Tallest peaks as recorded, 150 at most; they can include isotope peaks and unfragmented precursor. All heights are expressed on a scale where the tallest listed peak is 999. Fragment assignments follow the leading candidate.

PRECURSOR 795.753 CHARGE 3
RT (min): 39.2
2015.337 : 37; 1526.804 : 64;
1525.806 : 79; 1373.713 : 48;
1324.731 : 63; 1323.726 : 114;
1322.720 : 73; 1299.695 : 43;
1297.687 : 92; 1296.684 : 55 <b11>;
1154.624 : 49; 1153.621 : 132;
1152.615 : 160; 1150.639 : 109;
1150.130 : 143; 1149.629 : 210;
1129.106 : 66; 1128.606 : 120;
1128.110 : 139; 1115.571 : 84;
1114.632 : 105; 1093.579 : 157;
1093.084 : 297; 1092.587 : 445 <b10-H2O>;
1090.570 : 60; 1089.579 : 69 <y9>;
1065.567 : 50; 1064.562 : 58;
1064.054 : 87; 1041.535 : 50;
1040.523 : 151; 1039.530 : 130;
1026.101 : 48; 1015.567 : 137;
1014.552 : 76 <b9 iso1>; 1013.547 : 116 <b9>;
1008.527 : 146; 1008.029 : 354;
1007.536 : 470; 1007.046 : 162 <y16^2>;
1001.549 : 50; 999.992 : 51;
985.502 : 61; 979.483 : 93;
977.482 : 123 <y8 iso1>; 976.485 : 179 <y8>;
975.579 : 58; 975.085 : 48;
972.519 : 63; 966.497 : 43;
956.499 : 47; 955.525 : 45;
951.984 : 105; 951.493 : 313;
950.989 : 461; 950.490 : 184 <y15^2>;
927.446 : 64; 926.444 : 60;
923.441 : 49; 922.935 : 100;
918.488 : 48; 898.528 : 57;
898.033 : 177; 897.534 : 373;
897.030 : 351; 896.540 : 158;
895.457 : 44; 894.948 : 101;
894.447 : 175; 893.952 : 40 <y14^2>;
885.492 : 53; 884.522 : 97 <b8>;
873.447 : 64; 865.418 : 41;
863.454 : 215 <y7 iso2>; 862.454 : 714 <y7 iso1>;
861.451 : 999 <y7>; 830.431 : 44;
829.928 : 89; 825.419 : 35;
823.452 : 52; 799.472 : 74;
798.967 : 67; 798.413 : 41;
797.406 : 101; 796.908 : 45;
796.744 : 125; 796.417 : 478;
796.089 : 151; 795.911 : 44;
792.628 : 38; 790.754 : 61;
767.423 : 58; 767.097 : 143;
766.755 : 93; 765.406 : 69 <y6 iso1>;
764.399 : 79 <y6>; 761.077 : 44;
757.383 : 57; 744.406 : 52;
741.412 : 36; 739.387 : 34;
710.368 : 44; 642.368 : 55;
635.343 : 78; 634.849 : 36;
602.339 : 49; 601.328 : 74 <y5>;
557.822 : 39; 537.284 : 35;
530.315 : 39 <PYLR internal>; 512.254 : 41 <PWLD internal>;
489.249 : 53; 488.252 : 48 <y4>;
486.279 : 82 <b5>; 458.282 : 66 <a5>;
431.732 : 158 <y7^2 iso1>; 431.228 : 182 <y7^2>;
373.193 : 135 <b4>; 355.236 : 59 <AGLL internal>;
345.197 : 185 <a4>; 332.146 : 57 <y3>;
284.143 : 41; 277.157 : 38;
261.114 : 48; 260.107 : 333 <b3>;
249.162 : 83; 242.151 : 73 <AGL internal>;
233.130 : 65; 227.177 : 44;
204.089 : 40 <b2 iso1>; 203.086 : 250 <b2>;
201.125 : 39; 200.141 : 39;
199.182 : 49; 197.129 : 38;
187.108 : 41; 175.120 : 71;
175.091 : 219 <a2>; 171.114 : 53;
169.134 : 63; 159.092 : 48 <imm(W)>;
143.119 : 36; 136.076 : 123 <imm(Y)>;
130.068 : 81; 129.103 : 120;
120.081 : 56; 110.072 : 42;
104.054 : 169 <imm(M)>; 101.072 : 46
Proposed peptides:
* MAGLLLEREPWLDPYLRPES (prob. 99%)
PTMs: none; Formula: C109H169N27O31S; Calculated mass: 2384.2199 Da; Matched intensity: 35%; Protein: Flavin-dependent thymidylate synthase (thyX, A0A8S0WLM2); Position in protein: 191-210; Species: Acididesulfobacillus acetoxydans; Observed mass: 2384.237 Da; Residues the ladder does not order: M1-A2, E7-R8, P10-W11, P18-S20

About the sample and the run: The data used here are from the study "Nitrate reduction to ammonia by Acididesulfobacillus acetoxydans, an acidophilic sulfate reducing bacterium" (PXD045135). This one is from Acididesulfobacillus acetoxydans. Experimental condition: strain: DSM 29876; material: cells; medium: anoxic basal medium with glycerol and yeast extract; time: mid-exponential phase; treatment: nitrate as electron acceptor (20 mM nitrate). Digestion: trypsin. Mass spectrometer Orbitrap Exploris 480, fragmentation HCD.